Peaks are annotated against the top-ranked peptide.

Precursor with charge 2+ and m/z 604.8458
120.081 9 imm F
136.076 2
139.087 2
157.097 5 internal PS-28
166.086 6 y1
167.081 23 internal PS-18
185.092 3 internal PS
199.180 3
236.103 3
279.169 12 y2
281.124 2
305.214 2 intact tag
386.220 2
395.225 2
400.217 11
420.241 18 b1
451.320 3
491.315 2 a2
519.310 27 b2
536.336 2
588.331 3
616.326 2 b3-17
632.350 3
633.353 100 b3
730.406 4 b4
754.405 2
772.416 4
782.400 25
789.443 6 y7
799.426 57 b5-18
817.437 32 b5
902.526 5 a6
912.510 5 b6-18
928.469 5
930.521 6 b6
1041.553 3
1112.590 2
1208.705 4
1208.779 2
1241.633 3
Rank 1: [TMTpro]-DVNPSILF 0.99
Calculated mass: 1207.6773 Da
Matched intensity: 79%
Bonds covered: 7 of 7
From protein: Auxilin (Dnajc6, A0A8I6AMT9)
Species: Rattus norvegicus
Measured neutral mass: 1207.677 Da
Peptide ends: one end was not made by the enzyme
Stretches of unproven order: none

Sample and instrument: Taxon: Rattus norvegicus. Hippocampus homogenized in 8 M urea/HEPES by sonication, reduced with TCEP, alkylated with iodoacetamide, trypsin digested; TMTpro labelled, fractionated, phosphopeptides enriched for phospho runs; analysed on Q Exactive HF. Recorded for this sample: material: hippocampus; time: young adult (8 weeks old at start); tmt mix: ethanol gavage and water gavage rats; fraction: 1. Peptides were produced with trypsin as the protease. These spectra were measured on Q Exactive HF.